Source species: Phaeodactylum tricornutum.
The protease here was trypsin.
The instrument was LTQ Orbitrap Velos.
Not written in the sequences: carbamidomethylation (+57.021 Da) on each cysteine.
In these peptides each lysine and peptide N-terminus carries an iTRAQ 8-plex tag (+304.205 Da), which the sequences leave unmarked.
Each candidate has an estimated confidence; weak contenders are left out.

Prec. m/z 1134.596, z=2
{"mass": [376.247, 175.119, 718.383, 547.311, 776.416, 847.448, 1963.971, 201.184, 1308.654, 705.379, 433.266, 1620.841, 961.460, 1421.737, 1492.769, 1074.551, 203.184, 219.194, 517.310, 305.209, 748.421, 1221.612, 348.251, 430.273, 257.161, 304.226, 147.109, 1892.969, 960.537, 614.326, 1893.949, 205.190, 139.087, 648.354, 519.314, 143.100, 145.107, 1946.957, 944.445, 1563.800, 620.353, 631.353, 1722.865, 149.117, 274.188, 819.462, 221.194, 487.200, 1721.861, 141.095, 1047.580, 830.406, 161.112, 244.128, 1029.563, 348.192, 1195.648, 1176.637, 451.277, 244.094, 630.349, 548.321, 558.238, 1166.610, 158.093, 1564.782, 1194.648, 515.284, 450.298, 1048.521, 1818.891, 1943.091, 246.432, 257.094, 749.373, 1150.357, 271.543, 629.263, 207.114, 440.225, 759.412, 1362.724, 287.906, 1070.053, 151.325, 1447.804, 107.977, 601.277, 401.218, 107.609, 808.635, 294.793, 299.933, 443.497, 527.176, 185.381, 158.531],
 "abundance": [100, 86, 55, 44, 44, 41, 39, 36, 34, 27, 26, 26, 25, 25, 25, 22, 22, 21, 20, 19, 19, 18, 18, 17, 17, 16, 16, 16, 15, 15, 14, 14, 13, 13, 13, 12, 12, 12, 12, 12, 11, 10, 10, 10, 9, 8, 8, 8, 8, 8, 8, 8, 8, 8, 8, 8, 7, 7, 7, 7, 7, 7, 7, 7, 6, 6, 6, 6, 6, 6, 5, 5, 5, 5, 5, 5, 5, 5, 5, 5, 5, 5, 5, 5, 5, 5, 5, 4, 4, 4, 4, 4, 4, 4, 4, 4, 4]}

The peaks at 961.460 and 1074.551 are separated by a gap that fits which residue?
A difference of 113.091 is observed; it matches leucine or isoleucine (L/I), residue mass 113.084.

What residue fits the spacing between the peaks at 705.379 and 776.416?
Between the peaks lies a gap of 71.037, matching alanine (A), for which the residue mass is 71.037.

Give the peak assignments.
175.12: y1 +R, 274.19: y2 +V, 430.27: y4 +GV, 517.31: y5 +S, 631.35: y6 +N, 718.38: y7 +S, 961.46: y9 +NE, 1074.55: y10 +I, 1221.61: y11 +F, 1308.65: y12 +S, 1421.74: y13 +L, 1492.77: y14 +A, 1563.80: y15 +A, 1620.84: y16 +G, 1721.86: y17 +T, 1892.97: y19 +GN, 376.25: b1 +A, 433.27: b2 +G, 547.31: b3 +N, 648.35: b4 +T, 705.38: b5 +G, 776.42: b6 +A, 847.45: b7 +A, 960.54: b8 +L, 1047.58: b9 +S, 1194.65: b10 +F, 158.09: y1-NH3, 257.16: y2-NH3, 614.33: y6-NH3, 830.41: y8-NH3, 944.45: y9-NH3, 1818.89: y18-NH3, 630.35: b4-H2O, 1029.56: b9-H2O, 1176.64: b10-H2O, 348.25: a1, 519.31: a3, 748.42: a6, 819.46: a7, 244.09: internal NE, 244.13: internal SGV, 348.19: internal LSF, 305.21: intact tag, 1195.65: b10 13C, 1722.87: y17 13C

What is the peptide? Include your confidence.
AGNTGAALSFINESNSGVVR [very strong]